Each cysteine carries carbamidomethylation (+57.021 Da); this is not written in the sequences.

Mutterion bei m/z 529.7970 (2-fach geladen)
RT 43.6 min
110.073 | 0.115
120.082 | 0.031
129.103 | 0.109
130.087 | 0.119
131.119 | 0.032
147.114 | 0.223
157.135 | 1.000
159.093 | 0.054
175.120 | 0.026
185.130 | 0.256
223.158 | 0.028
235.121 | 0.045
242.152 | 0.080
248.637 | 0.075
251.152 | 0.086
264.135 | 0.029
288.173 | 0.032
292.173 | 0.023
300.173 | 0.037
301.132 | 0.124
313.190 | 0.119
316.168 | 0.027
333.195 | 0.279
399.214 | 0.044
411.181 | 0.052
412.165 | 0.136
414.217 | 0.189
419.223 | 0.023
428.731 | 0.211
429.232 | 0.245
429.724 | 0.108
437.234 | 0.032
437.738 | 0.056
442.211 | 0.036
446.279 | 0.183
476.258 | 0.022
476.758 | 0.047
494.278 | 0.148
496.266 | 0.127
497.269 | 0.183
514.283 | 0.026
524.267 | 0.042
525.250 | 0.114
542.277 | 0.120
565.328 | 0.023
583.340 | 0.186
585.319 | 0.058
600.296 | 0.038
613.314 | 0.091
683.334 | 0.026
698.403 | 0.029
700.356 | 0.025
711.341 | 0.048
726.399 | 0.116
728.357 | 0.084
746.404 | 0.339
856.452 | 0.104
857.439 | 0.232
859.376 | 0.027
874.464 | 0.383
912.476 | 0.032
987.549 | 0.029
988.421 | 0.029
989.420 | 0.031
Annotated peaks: y1 (147.11), y2 (333.20), y3 (446.28), y4 (583.34), y4^2+ (292.17), y5 (746.40), y6 (874.46), y6^2+ (437.74), y7 (987.55), y7^2+ (494.28), b2 (185.13), b3 (313.19), b4 (476.26), b5 (613.31), b6 (726.40), b7 (912.48), y1-18 (129.10), y1-17 (130.09), y2-17 (316.17), y4-18 (565.33), y6-17 (857.44), a2 (157.14), a5 (585.32), a6 (698.40), int. HL-28 (223.16), int. LQ (242.15), int. HL (251.15), int. LW (300.17), int. YH (301.13), int. YHL (414.22), int. HLW (437.23), int. LQYH (542.28), int. YHLW (600.30), immonium H (110.07), immonium W (159.09)
Candidate: ALQYHLWK
Chance of being right: 0.99
PTMs: none
Precursor error: +8.1 ppm
Intensity explained: 71%
Bond coverage: 7 of 7
Protein match: Ribitol-5-phosphate transferase FKTN (FKTN, O75072)
Protein positions: 114-121
Species: Homo sapiens
Observed mass: 1057.579 Da

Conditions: Biological source: Homo sapiens. Note that fragmentation was by HCD.